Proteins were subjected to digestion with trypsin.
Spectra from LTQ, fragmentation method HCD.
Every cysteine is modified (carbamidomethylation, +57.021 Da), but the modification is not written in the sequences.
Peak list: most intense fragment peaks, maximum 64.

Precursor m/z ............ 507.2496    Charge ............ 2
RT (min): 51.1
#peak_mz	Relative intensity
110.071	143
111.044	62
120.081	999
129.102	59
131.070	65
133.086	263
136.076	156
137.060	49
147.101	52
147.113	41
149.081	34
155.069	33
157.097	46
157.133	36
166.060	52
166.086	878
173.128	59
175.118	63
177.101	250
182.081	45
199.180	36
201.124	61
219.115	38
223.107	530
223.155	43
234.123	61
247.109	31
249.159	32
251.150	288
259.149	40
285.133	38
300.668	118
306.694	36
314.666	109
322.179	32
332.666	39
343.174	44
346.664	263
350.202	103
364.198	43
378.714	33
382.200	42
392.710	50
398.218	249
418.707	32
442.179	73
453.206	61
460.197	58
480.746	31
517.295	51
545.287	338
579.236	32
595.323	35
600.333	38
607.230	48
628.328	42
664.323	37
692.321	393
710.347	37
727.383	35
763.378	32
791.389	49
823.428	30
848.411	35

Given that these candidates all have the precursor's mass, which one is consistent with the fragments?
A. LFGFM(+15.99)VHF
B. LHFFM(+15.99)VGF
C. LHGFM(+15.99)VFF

B. b and y ions matched to peaks: 2 for A, 10 for B and 3 for C.

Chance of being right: 99%
Identified fragments:
imm(H) 110.071
imm(F) 120.081
int(VG-CO) 129.102
int(VG) 157.097
y1 166.086
int(M(+15.99)V-CO) 219.115
y2 223.107
a2 223.155
int(M(+15.99)V) 247.109
b2 251.150
int(HF) 285.133
y3 322.179
b5++ 346.664
b3 398.218
int(FFM(+15.99)) 442.179
a4 517.295
b4 545.287
int(HFFM(+15.99)) 579.236
b5-CH4SO 628.328
a5 664.323
b5 692.321
b6 791.389
b7 848.411